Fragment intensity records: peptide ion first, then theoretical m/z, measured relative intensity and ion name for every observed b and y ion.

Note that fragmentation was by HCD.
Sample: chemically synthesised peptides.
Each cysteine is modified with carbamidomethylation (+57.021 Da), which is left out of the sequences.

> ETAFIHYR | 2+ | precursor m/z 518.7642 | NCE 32
175.12 170 y1
231.10 130 b2
294.67 130 y4^2+
302.13 100 b3
338.18 350 y2
368.20 190 y5^2+
403.72 180 y6^2+
449.20 30 b4
454.24 110 y7^2+
475.24 999 y3
588.33 769 y4
735.39 579 y5
806.43 609 y6
907.48 80 y7

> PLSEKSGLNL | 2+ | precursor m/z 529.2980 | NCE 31
132.10 110 y1
211.14 380 b2
246.14 140 y2
298.18 80 b3
406.73 30 b8^2+
427.22 60 b4
463.75 60 b9^2+
503.28 40 y5
555.31 40 b5
631.38 120 y6
760.42 90 y7
812.45 160 b8
847.45 999 y8
926.49 70 b9
960.54 380 y9

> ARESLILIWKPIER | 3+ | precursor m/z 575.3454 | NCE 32
175.12 110 y1
257.65 40 y4^2+
304.16 20 y2
321.70 70 y5^2+
335.70 20 b6^2+
392.24 40 b7^2+
414.74 70 y6^2+
417.25 20 y3
444.22 20 b4
471.28 40 y7^2+
514.30 999 y4
527.82 30 y8^2+
541.82 30 b9^2+
557.30 190 b5
642.39 360 y5
654.40 20 b11^2+
670.39 440 b6
783.47 529 b7
828.47 490 y6
896.56 390 b8
941.56 130 y7
1054.64 110 y8
1082.64 140 b9
1210.73 20 b10